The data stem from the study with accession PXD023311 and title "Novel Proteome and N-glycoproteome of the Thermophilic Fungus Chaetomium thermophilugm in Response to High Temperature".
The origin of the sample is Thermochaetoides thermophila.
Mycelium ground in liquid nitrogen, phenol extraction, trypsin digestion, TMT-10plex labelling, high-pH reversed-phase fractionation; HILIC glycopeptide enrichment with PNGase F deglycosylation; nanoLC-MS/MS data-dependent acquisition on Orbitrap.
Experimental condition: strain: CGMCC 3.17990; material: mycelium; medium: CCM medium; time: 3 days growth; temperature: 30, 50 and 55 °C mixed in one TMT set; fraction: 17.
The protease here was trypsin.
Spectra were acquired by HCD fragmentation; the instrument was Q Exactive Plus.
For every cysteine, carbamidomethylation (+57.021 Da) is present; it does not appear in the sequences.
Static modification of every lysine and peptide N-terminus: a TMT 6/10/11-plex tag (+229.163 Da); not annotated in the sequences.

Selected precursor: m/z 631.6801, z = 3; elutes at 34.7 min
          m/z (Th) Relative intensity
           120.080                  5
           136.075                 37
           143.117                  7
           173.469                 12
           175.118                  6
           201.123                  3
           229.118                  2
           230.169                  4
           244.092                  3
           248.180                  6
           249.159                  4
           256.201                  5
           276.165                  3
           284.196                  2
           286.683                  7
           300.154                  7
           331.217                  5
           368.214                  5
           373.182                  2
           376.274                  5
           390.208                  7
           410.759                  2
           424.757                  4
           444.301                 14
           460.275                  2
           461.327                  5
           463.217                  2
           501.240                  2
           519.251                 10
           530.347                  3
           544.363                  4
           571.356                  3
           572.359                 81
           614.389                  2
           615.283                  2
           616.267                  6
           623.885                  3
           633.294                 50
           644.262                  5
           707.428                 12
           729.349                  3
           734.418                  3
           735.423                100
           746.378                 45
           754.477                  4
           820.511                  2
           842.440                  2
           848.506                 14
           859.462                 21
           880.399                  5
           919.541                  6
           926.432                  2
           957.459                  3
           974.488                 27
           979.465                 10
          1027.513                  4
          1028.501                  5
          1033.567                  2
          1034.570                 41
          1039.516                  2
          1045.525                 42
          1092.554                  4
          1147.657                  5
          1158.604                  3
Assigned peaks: 175.118 y1; 276.165 y2; 390.208 y3; 519.251 y4; 633.294 y5; 746.378 y6; 859.462 y7; 974.488 y8; 1045.525 y9; 1158.604 y10; 331.217 b1; 444.301 b2; 572.359 b3; 735.423 b4; 848.506 b5; 919.541 b6; 1034.570 b7; 1147.657 b8; 373.182 y3-NH3; 501.240 y4-H2O; 615.283 y5-H2O; 616.267 y5-NH3; 729.349 y6-NH3; 842.440 y7-NH3; 957.459 y8-NH3; 1027.513 y9-H2O; 1028.501 y9-NH3; 544.363 a3; 707.428 a4; 820.511 a5; 201.123 DL-CO internal; 229.118 DL internal; 244.092 NE internal; 300.154 IAD internal; 463.217 YIAD internal; 136.075 Y immonium; 230.169 tag ion
First choice: TLQYIADLLNENTR
Probability: 99%
Mods: only the fixed ones | Chemical formula: C80[13C]4H138N21[15N]O27 | Calculated mass: 1892.0206 Da | Mass error: -1.1 ppm | Bonds covered: 13 of 13 | Organism: Chaetomium thermophilum